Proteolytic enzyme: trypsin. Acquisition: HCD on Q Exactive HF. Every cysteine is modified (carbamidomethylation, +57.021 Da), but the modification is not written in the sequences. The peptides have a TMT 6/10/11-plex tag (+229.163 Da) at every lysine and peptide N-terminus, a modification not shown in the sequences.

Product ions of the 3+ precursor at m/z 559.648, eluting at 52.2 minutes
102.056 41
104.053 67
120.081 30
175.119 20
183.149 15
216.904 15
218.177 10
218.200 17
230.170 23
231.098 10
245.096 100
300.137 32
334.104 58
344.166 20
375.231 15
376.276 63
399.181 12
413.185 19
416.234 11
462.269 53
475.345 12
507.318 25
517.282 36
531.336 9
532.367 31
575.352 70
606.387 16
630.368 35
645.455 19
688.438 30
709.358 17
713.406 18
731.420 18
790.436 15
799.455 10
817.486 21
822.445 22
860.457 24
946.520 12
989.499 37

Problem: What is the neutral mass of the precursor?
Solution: M = (m/z − 1.00728) × 3 = 1675.922 Da.

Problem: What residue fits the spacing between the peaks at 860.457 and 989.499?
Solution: The difference is 129.042, which corresponds to glutamate (E), residue mass 129.043.

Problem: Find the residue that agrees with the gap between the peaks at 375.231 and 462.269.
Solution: For a gap of 87.038, the match is serine (S), with residue mass 87.032.

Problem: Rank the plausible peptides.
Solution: ADTLTEEILSSIR [99%]

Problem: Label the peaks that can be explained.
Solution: 575.352 is y5, 462.269 is y4, 102.056 is E immonium, 989.499 is b7, 517.282 is b3, 630.368 is b4, 688.438 is y6, 860.457 is b6, 230.170 is cleaved tag, 817.486 is y7, 175.119 is y1, 713.406 is b5-H2O, 731.420 is b5, 375.231 is y3, 946.520 is y8, 416.234 is b2

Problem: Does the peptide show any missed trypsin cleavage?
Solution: No missed cleavages.

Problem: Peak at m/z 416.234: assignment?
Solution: The identity of the m/z 416.234 peak is b2: the first 2 residues (AD), charge 1+.

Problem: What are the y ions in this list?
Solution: y1, y3, y4, y5, y6, y7 and y8.